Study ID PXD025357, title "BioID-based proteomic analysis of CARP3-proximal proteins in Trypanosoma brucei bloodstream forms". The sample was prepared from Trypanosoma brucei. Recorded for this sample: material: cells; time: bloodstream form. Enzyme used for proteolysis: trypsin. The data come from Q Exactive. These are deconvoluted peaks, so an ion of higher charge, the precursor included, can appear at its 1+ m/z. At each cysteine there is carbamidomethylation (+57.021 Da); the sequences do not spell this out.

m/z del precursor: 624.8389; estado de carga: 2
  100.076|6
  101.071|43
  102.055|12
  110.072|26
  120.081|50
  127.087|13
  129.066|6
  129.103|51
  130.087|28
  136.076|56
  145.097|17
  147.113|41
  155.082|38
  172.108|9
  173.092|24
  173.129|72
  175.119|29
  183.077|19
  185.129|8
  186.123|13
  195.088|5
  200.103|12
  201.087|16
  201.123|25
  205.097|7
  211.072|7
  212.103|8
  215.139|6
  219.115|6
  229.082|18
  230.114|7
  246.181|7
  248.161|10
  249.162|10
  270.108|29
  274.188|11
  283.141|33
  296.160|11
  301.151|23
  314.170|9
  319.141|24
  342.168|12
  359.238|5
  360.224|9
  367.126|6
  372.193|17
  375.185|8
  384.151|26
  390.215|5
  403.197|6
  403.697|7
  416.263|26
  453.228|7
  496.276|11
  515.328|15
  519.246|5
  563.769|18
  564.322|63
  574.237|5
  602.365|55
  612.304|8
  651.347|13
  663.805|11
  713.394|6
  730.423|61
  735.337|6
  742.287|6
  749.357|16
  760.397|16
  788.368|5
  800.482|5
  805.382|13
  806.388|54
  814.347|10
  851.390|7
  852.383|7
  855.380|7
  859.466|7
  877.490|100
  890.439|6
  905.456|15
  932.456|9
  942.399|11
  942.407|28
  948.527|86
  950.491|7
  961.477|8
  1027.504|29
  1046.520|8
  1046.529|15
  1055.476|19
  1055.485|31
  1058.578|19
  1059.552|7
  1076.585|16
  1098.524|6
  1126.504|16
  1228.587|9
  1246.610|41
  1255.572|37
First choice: ATQAFQSVGALR
Assignment confidence: secure, 99%
PTMs: none | Backbone bonds with an ion: 10 of 11 | Source protein: Tim10-like domain-containing protein (Tb10.26.0390, Q389I9)
Fragment ions:
Q immonium: 101.071
F immonium: 120.081
a2: 145.097
b2-H2O: 155.082
b2: 173.092
y1: 175.119
b3-H2O: 283.141
b3: 301.151
y3: 359.238
y4: 416.263
y5: 515.328
y6: 602.365
y7-NH3: 713.394
y7: 730.423
y8: 877.490
b9: 890.439
y9: 948.527
b10: 961.477
y10-H2O: 1058.578
y10-NH3: 1059.552
y10: 1076.585